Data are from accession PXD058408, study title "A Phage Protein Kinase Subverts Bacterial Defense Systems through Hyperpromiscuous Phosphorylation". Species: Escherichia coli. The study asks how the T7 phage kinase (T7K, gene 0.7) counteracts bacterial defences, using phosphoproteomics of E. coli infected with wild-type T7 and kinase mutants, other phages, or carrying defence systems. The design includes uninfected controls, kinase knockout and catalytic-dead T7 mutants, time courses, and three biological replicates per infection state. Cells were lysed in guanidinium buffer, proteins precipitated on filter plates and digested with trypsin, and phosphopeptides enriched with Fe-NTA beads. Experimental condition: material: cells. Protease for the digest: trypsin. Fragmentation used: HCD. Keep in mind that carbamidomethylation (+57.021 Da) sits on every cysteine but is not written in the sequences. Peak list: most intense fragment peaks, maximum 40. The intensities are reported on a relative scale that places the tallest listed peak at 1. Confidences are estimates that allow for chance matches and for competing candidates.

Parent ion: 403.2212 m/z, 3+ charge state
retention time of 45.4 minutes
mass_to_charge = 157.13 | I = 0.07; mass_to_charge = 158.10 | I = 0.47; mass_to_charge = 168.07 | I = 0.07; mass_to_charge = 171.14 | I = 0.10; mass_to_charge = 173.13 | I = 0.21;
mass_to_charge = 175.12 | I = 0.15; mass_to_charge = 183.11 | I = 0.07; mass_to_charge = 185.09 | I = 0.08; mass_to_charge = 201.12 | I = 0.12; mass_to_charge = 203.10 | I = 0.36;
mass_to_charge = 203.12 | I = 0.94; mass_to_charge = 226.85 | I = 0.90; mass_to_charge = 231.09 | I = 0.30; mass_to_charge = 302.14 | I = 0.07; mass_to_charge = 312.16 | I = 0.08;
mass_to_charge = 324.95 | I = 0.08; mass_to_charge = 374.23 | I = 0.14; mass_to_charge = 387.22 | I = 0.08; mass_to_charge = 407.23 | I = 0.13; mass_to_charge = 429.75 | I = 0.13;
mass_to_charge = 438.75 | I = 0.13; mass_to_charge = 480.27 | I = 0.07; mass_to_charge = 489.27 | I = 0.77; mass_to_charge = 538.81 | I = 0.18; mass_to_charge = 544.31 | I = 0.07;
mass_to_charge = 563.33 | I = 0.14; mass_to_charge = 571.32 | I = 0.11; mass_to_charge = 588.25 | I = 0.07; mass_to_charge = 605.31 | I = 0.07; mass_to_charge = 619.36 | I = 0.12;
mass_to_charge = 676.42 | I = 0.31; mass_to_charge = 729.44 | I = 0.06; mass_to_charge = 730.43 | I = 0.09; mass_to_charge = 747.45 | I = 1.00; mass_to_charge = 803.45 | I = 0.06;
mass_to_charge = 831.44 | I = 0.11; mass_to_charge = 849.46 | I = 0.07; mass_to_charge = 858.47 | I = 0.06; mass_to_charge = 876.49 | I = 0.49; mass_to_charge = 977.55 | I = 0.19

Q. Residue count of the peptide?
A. 10 residues in total.

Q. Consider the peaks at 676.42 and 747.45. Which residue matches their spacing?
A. The gap comes to 71.03. The residue that fits is alanine (A), residue mass 71.04.

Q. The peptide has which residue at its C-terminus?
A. That is lysine (K).

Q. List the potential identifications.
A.
- MVTEALRPYK (99%)

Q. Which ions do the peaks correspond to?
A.
| m/z | ion |
|---|---|
| 173.13 | int(VT-CO) |
| 183.11 | int(VT-H2O) |
| 201.12 | int(VT) |
| 203.12 | a2+ |
| 302.14 | int(TEA) |
| 374.23 | y6++ |
| 407.23 | y3+ |
| 429.75 | y7-H2O++ |
| 438.75 | y7++ |
| 480.27 | y8-H2O++ |
| 489.27 | y8++ |
| 538.81 | y9++ |
| 563.33 | y4+ |
| 676.42 | y5+ |
| 730.43 | y6-NH3+ |
| 747.45 | y6+ |
| 858.47 | y7-H2O+ |
| 876.49 | y7+ |
| 977.55 | y8+ |

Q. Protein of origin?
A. Glucose-6-phosphate isomerase (pgi, P0A6T2), residues 164 to 173.

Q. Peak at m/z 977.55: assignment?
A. The ion y8+ gives the peak at m/z 977.55; it corresponds to the last 8 residues (TEALRPYK), charge 1+.